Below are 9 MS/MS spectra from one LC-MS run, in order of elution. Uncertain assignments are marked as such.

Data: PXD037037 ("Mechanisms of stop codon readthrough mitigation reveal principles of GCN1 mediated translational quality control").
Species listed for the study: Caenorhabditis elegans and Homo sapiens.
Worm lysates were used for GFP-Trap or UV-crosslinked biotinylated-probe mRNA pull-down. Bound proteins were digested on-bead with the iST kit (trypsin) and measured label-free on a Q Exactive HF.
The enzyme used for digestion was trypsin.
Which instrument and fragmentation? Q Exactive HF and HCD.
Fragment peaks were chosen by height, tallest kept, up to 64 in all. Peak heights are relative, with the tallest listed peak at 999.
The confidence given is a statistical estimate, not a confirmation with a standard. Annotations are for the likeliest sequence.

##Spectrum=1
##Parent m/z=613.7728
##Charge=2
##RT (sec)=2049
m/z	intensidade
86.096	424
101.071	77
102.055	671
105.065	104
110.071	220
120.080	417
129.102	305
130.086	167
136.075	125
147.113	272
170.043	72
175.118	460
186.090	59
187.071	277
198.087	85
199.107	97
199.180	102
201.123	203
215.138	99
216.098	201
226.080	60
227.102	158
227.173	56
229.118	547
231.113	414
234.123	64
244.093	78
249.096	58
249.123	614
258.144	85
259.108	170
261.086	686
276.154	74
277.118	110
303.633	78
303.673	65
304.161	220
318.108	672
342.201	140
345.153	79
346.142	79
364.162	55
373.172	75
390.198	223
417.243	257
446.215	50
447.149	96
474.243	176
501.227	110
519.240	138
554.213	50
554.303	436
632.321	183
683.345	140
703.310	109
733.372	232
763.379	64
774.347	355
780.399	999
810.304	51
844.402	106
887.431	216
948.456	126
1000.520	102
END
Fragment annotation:
  86.096 Imm-L/I
  102.055 Imm-E
  110.071 Imm-H
  136.075 Imm-Y
  175.118 y1
  261.086 b2
  304.161 y2
  318.108 b3
  364.162 internal PEH
  417.243 y3
  446.215 y7-H2O^2
  447.149 b4
  554.303 y4
  683.345 y5
  763.379 y6-NH3
  780.399 y6
  810.304 b7
  948.456 y8-H2O
Top candidate: YN(-17.03)GEPEHIER - more likely than not

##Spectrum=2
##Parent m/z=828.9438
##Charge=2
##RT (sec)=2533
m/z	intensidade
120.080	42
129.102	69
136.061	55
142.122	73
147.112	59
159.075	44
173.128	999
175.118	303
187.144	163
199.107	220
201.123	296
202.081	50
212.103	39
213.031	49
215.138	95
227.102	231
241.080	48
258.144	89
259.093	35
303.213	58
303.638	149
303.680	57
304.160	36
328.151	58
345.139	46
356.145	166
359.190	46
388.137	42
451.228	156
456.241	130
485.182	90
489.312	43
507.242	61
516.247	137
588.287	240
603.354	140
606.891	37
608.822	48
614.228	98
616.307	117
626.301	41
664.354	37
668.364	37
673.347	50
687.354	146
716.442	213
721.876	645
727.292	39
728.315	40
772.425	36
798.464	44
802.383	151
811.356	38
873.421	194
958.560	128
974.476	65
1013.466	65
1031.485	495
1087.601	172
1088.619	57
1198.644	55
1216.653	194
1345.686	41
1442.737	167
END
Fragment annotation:
  175.118 y1
  187.144 a2
  215.138 b2
  303.213 y2
  328.151 internal TPE
  356.145 internal PEE
  485.182 internal PEEE
  489.312 y3
  603.354 y4
  608.822 y9^2
  614.228 internal PEEEE
  664.354 y10-H2O^2
  673.347 y10^2
  716.442 y5
  721.876 y11^2
  958.560 y7
  1087.601 y8
  1198.644 y9-H2O
  1216.653 y9
  1345.686 y10
  1442.737 y11
Top candidate: LTPEEEEILNK(+58.01)KR - more likely than not

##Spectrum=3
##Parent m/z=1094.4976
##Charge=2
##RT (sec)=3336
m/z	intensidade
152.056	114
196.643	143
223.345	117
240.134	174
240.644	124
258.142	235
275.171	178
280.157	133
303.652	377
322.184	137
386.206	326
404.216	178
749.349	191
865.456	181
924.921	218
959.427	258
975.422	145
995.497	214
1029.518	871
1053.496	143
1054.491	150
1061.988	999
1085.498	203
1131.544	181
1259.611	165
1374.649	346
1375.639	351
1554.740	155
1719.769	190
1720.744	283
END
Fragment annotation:
  258.142 y2-NH3
  275.171 y2
  386.206 y3-H2O
  404.216 y3
  749.349 y6-CH4SO
  865.456 b7
  1061.988 precursor-CH4SO^2
  1085.498 precursor-NH3^2
  1131.544 b9
  1259.611 b10
  1374.649 b11
  1719.769 b14-CH4SO
Top candidate: FLGLYRDEHQDFM(+15.99)DEQK selected as M+1 - highly likely

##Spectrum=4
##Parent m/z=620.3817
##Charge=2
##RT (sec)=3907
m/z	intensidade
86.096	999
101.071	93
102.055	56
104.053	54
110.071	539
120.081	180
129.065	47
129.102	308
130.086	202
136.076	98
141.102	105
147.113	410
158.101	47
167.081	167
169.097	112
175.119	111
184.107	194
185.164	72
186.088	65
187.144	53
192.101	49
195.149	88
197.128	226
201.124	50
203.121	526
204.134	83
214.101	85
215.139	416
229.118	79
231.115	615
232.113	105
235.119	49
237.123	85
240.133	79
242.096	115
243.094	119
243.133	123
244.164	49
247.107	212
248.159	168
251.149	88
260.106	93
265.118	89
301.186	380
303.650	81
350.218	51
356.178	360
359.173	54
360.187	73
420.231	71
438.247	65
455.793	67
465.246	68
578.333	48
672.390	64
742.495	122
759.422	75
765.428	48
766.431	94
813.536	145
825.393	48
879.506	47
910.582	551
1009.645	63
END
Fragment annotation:
  86.096 Imm-L/I
  104.053 Imm-M
  175.119 y1
  203.121 a2
  231.115 b2
  240.133 internal PAA
  455.793 y8^2
  742.495 y6
  813.536 y7
  910.582 y8
  1009.645 y9
Top candidate: MVVPAALK(+57.02)VVR - more likely than not

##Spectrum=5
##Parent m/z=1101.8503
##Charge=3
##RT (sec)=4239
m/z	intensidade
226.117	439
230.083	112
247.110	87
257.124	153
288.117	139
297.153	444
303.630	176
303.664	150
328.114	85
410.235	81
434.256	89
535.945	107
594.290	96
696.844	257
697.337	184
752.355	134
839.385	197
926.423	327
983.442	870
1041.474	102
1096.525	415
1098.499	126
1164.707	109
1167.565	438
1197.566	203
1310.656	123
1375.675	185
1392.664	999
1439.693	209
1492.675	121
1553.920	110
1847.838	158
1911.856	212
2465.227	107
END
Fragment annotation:
  226.117 internal QP
  247.110 b2
  257.124 internal AGQ
  288.117 internal SEA
  297.153 internal PQA
  410.235 internal PQAL
  434.256 y4
  594.290 y5
  696.844 y14^2
  752.355 y7
  839.385 y8
  926.423 b8
  983.442 y10
  1041.474 b9
  1096.525 y11
  1098.499 b10
  1167.565 y12
  1197.566 b11
  1310.656 b12
  1375.675 y14-NH3
  1392.664 y14
  1439.693 b13
  1847.838 y19-NH3
  1911.856 b18
Top candidate: VM(+15.99)SNLVEHN(+0.98)GVLESEAGQPQALGSSGTC(+57.02)SSLK - more likely than not; VM(+15.99)SN(+0.98)LVEHNGVLESEAGQPQALGSSGTC(+57.02)SSLK - less likely
Positional isomers that this scan does not fully resolve.

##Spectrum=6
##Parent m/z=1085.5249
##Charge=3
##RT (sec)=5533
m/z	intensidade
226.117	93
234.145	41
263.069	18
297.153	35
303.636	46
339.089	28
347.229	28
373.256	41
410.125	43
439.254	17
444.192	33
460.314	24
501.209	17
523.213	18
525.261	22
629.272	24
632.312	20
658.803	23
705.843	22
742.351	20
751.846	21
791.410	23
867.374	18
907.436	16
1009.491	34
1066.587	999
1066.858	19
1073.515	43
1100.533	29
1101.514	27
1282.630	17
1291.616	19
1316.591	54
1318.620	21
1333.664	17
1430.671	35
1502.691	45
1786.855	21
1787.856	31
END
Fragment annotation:
  234.145 y2
  347.229 y3
  460.314 y4
  525.261 b5
  658.803 y12^2
  751.846 y14^2
  791.410 y7
  1100.533 y10
  1282.630 y24-H2O^2
  1291.616 y24^2
  1316.591 y12
  1502.691 y14
  1786.855 y17
  1787.856 y17 M+1
Top candidate: DLPQAM(+15.99)GQLQQQLNGLSVSEGHDSEDILSK selected as M+1 - highly likely

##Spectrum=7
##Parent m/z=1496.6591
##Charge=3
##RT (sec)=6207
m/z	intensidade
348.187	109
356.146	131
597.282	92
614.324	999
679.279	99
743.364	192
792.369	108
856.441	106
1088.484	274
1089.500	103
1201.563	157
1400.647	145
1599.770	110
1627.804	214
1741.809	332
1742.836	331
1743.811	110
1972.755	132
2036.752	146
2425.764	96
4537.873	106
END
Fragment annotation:
  597.282 internal PEEIQ
  614.324 y5
  743.364 y6
  856.441 y7
  1088.484 b10
  1201.563 b11
  1400.647 b13
  1627.804 b15
  1741.809 b16
  2036.752 y17
Top candidate: SDASREELAELAQQVNPEEIQLGEDEDEDEM(+15.99)DLEPNEVR selected as M+1 - about even; SDASREELAELAQQVN(+0.98)PEEIQLGEDEDEDEM(+15.99)DLEPNEVR - less likely
Deamidation and a 13C precursor both add about 1 Da.

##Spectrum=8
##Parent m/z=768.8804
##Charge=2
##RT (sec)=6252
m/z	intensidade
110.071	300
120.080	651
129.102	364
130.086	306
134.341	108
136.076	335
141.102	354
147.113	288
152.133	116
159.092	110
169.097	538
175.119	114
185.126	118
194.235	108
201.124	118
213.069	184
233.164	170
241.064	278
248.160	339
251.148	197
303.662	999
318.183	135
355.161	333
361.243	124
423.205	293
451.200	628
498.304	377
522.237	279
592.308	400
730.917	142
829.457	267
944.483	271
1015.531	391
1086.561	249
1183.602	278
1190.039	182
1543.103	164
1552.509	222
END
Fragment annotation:
  110.071 Imm-H
  129.102 y1-H2O
  130.086 y1-NH3
  141.102 internal PA-CO
  147.113 y1
  169.097 internal PA
  201.124 internal SL
  213.069 a2
  241.064 b2
  248.160 y2
  251.148 internal HL
  355.161 internal PAAD
  361.243 y3
  423.205 a4
  451.200 b4
  498.304 y4
  522.237 b5
  592.308 y11^2
  829.457 y7
  944.483 y8
  1015.531 y9
  1086.561 y10
  1183.602 y11
Top candidate: C(+39.99)PLPAADSLMHLTK - more likely than not

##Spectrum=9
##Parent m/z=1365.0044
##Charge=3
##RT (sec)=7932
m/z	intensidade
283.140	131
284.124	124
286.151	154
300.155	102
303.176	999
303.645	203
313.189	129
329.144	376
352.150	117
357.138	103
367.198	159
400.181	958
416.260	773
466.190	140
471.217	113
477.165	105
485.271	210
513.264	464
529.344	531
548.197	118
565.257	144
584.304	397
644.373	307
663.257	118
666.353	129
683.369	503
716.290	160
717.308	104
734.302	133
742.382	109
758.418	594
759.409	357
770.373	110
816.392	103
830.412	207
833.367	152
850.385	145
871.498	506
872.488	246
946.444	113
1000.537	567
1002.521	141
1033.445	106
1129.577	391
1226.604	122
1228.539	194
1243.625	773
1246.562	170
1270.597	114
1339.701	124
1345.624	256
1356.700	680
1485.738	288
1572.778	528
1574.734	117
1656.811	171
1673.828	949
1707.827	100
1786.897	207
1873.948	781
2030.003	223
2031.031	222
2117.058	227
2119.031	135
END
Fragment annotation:
  286.151 y2-NH3
  300.155 internal VAE
  303.176 y2
  329.144 b3
  400.181 b4
  416.260 y3
  477.165 internal VM(+15.99)DD
  485.271 a5
  513.264 b5
  529.344 y4
  584.304 b6
  644.373 y5
  666.353 b7-NH3
  683.369 b7
  758.418 y6
  830.412 b8
  871.498 y7
  1000.537 y8
  1129.577 y9
  1226.604 y10-NH3
  1228.539 b12-H2O
  1243.625 y10
  1246.562 b12
  1345.624 b13
  1356.700 y11
  1485.738 y12
  1572.778 y13
  1656.811 y14-NH3
  1673.828 y14
  1786.897 y15
  1873.948 y16
  2030.003 y18
  2117.058 y19
Top candidate: AEQAIAVM(+15.99)DDSVVAETAGSLSGVSITSELNEELNDLIQR selected as M+2 - almost certain